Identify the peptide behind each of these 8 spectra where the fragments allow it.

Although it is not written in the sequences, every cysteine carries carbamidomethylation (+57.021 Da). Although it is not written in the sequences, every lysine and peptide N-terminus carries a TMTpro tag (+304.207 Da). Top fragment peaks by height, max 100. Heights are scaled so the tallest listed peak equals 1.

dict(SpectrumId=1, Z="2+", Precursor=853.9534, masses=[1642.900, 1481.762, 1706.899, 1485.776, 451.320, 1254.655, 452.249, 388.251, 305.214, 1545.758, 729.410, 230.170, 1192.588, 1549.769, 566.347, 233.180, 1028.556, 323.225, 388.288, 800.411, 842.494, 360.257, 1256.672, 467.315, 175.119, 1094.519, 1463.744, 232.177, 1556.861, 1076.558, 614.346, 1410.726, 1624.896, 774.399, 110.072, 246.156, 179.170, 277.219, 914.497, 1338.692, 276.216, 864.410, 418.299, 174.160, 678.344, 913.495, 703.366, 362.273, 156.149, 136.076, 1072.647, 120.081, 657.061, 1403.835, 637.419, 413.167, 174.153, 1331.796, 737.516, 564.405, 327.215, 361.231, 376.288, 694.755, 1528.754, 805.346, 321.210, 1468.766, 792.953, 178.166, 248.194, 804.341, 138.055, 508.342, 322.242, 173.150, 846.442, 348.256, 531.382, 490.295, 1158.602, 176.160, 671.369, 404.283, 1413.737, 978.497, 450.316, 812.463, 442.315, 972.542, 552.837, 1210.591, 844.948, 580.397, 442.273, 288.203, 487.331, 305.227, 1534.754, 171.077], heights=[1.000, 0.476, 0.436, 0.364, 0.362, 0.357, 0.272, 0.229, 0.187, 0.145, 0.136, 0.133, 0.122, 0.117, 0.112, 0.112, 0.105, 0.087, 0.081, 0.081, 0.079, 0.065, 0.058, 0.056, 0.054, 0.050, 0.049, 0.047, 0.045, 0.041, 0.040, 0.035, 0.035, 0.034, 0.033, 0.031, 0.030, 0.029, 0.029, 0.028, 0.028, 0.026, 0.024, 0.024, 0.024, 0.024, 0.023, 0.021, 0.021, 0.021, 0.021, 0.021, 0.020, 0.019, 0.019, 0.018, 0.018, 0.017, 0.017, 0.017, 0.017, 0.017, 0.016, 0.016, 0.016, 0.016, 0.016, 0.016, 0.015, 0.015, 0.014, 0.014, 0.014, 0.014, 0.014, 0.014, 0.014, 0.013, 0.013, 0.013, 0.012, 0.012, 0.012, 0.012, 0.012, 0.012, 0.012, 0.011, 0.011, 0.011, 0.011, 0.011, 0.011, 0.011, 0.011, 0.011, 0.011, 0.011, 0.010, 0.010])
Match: M[Oxidation]PEGELYDK at M+1 [0.99]
Explained peaks: 136.076 (Y immonium), 305.214 (whole tag), 413.167 (PEGE internal), 451.320 (y1), 452.249 (b1), 566.347 (y2), 614.346 (b3-CH4SO), 671.369 (b4-CH4SO), 678.344 (b3), 729.410 (y3), 800.411 (b5-CH4SO), 842.494 (y4), 864.410 (b5), 913.495 (b6-CH4SO), 914.497 (b6-CH4SO iso1), 1028.556 (y6), 1076.558 (b7-CH4SO), 1254.655 (y8)

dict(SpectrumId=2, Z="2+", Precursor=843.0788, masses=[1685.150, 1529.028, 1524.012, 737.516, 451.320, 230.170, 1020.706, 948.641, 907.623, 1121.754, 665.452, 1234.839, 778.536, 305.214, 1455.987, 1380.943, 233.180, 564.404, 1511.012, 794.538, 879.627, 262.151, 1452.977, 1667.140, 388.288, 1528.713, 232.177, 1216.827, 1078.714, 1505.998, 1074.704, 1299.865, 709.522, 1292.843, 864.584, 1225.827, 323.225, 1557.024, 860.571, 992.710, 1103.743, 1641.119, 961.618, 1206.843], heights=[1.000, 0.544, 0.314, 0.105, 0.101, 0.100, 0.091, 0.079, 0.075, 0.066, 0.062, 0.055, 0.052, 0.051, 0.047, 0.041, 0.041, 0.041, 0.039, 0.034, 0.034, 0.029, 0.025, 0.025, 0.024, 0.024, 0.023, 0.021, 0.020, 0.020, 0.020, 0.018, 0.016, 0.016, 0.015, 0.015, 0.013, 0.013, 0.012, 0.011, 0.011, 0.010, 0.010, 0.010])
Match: KGIITLK [0.50] / KGILTLK [0.50]
These differ only by I and L, which have the same mass.
Explained peaks for the first candidate: 305.214 (whole tag), 451.320 (y1), 564.404 (y2), 665.452 (y3), 709.522 (a1), 737.516 (b1), 778.536 (y4), 794.538 (b2), 879.627 (a3), 907.623 (b3), 948.641 (y6), 992.710 (a4), 1020.706 (b4), 1103.743 (b5-H2O), 1121.754 (b5), 1206.843 (a6), 1216.827 (b6-H2O), 1234.839 (b6), 1685.150 (precursor)

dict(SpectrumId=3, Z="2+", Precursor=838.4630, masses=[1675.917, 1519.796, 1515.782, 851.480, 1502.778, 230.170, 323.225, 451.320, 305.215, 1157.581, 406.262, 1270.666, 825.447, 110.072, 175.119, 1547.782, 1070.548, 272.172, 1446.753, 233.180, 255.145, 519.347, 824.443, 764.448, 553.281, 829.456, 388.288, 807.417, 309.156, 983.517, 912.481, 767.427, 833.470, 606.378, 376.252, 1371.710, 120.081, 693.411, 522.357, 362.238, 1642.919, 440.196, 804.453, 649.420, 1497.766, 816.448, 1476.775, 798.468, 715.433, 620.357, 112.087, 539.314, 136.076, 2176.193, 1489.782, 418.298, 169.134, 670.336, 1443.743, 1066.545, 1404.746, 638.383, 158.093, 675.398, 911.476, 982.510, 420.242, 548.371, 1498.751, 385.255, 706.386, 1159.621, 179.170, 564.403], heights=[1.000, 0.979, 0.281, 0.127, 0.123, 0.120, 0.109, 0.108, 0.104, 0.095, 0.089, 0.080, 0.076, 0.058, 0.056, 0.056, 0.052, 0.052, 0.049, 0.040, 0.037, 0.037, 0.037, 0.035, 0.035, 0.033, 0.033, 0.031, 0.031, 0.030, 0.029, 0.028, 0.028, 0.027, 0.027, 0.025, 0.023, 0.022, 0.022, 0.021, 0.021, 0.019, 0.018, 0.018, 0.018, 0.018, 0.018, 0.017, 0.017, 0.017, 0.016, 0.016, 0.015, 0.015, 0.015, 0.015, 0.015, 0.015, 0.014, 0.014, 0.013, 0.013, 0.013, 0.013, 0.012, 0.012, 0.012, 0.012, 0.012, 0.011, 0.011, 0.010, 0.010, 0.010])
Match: TLSSASPPNMLPR at M+1 [0.90]
Explained peaks: 112.087 (R-NH3 immonium), 158.093 (y1-NH3), 175.119 (y1), 255.145 (y2-NH3), 272.172 (y2), 305.215 (whole tag), 385.255 (y3), 406.262 (b1), 519.347 (b2), 606.378 (b3), 675.398 (b4-H2O), 693.411 (b4), 764.448 (b5), 807.417 (y7-NH3), 824.443 (y7), 825.447 (y7 iso1), 829.456 (precursor-NH3++), 833.470 (b6-H2O), 851.480 (b6), 911.476 (y8), 912.481 (y8 iso1), 982.510 (y9), 983.517 (y9 iso1), 1159.621 (b9)

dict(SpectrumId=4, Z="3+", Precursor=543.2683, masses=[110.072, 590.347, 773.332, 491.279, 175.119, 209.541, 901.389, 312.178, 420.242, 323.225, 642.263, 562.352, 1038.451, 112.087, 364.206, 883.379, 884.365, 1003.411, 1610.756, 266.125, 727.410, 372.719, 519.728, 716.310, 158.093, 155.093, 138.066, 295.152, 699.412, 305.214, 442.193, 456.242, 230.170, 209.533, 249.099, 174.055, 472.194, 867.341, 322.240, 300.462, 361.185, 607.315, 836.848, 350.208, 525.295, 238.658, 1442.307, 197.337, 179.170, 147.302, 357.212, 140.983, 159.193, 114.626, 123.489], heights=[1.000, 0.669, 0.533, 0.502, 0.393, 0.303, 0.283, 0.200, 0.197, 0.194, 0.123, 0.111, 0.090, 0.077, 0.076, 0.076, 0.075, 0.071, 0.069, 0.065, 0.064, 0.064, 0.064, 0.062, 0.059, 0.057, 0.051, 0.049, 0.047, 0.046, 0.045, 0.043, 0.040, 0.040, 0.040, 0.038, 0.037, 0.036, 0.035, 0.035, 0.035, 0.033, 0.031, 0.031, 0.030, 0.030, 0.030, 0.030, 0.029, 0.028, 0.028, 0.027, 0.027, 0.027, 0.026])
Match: DAVHQGGW[Dioxidation]EHR [0.90]
Explained peaks: 110.072 (H immonium), 112.087 (R-NH3 immonium), 158.093 (y1-NH3), 175.119 (y1), 266.125 (HQ internal), 295.152 (y2-NH3), 305.214 (whole tag), 312.178 (y2), 364.206 (b4++), 420.242 (b1), 442.193 (y7-H2O++), 491.279 (b2), 519.728 (y8++), 562.352 (a3), 590.347 (b3), 642.263 (y4-NH3), 699.412 (a4), 716.310 (y5), 727.410 (b4), 773.332 (y6), 883.379 (y7-H2O), 884.365 (y7-NH3), 901.389 (y7), 1038.451 (y8)

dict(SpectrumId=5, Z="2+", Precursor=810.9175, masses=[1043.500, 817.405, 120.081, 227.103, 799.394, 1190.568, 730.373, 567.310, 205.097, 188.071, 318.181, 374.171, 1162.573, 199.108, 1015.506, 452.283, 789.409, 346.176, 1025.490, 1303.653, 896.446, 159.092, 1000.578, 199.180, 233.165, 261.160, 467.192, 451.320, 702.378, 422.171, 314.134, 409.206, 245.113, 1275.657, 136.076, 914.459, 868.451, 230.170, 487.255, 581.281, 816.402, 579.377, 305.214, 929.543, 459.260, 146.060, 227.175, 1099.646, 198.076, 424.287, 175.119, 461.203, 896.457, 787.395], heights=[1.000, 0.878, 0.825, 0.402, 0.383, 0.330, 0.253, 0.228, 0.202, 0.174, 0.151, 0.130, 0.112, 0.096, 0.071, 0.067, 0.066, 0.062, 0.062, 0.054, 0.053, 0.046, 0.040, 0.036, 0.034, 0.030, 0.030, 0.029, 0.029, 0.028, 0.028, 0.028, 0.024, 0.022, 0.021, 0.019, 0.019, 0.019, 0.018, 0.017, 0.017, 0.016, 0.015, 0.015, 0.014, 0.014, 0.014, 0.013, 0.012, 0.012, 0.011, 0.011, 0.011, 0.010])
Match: FDYSPEFLLW [0.99]
Explained peaks: 120.081 (F immonium), 136.076 (Y immonium), 159.092 (W immonium), 199.108 (PE-CO internal), 199.180 (LL-CO internal), 205.097 (y1), 227.103 (PE internal), 227.175 (LL internal), 233.165 (FL-CO internal), 261.160 (FL internal), 305.214 (whole tag), 314.134 (SPE internal), 318.181 (y2), 374.171 (PEF internal), 424.287 (a1), 452.283 (b1), 461.203 (SPEF internal), 487.255 (PEFL internal), 567.310 (b2), 702.378 (a3), 730.373 (b3), 789.409 (a4), 799.394 (b4-H2O), 817.405 (b4), 896.446 (b5-H2O), 914.459 (b5), 1015.506 (a6), 1025.490 (b6-H2O), 1043.500 (b6), 1162.573 (a7), 1190.568 (b7), 1275.657 (a8), 1303.653 (b8)

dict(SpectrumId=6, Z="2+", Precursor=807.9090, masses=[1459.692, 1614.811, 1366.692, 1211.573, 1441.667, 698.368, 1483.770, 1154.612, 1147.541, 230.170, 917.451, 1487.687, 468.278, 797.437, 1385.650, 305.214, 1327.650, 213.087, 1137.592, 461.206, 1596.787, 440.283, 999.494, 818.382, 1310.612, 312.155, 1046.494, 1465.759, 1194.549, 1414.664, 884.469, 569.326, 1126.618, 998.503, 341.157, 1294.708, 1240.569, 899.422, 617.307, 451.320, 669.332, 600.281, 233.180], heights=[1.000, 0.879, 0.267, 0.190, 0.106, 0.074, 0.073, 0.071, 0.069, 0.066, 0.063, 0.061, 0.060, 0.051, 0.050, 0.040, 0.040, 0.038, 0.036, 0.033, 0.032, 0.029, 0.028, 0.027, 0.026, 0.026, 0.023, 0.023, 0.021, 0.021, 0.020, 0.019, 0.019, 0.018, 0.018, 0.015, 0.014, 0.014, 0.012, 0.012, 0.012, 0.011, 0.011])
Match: YTEVSNRPDVM [0.99]
Explained peaks: 305.214 (whole tag), 312.155 (PDV internal), 440.283 (a1), 461.206 (y4), 468.278 (b1), 569.326 (b2), 600.281 (y5-NH3), 617.307 (y5), 698.368 (b3), 797.437 (b4), 818.382 (y7), 884.469 (b5), 917.451 (y8), 998.503 (b6), 1046.494 (y9), 1126.618 (a7), 1137.592 (b7-NH3), 1147.541 (y10), 1154.612 (b7), 1366.692 (b9), 1465.759 (b10), 1614.811 (precursor)

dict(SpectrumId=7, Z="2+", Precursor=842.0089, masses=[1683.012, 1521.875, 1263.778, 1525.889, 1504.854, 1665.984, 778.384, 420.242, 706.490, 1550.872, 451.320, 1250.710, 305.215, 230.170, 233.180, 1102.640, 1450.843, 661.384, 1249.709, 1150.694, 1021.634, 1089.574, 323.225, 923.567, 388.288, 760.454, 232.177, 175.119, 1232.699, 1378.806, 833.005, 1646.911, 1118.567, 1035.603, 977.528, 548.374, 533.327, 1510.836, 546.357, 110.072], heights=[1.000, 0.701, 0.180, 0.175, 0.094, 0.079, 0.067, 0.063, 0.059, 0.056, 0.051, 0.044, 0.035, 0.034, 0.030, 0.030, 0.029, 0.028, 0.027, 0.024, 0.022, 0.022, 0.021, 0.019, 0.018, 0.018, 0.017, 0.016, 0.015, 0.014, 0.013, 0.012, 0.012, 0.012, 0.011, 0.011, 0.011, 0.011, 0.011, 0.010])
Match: DLQVSEVRK at M+1 [0.85] / another sequence or form [0.15]
Explained peaks: 305.215 (whole tag), 420.242 (b1), 451.320 (y1), 533.327 (b2), 661.384 (b3), 706.490 (y3), 760.454 (b4), 1021.634 (y6)

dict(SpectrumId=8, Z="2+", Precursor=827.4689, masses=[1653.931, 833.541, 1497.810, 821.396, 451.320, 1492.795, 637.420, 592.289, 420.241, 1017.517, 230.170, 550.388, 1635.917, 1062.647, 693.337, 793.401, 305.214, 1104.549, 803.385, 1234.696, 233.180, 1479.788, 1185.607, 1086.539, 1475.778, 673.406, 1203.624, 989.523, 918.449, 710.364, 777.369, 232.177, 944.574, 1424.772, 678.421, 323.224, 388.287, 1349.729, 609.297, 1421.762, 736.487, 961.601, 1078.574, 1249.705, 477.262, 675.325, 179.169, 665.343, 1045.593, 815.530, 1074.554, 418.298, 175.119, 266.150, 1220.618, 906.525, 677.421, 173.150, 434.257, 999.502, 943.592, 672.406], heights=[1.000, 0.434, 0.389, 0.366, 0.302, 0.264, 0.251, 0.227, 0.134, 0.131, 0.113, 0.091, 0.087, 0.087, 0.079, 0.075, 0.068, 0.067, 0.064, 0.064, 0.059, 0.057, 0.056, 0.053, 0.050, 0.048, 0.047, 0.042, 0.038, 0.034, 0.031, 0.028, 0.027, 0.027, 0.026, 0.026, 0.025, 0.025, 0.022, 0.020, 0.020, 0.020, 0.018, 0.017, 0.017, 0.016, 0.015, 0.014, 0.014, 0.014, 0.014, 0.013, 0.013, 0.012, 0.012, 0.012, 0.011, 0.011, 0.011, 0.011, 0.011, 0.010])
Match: DGN[Deamidated]TQPVSVK [0.99]
Explained peaks: 305.214 (whole tag), 420.241 (b1), 451.320 (y1), 477.262 (b2), 550.388 (y2), 592.289 (b3), 637.420 (y3), 665.343 (a4), 675.325 (b4-H2O), 693.337 (b4), 736.487 (y4), 793.401 (a5), 803.385 (b5-H2O), 815.530 (y5-H2O), 821.396 (b5), 833.541 (y5), 918.449 (b6), 943.592 (y6-H2O), 944.574 (y6-NH3), 961.601 (y6), 989.523 (a7), 999.502 (b7-H2O), 1017.517 (b7), 1062.647 (y7), 1086.539 (b8-H2O), 1104.549 (b8), 1185.607 (b9-H2O), 1203.624 (b9), 1234.696 (y9), 1653.931 (precursor)

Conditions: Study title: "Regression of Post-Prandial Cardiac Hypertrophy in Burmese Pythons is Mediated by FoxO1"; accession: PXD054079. Source species: Python bivittatus. Digestion was done with trypsin. Recorded on Q Exactive HF-X. Fragment m/z values are singly charged equivalents where a charge could be assigned, and as recorded otherwise.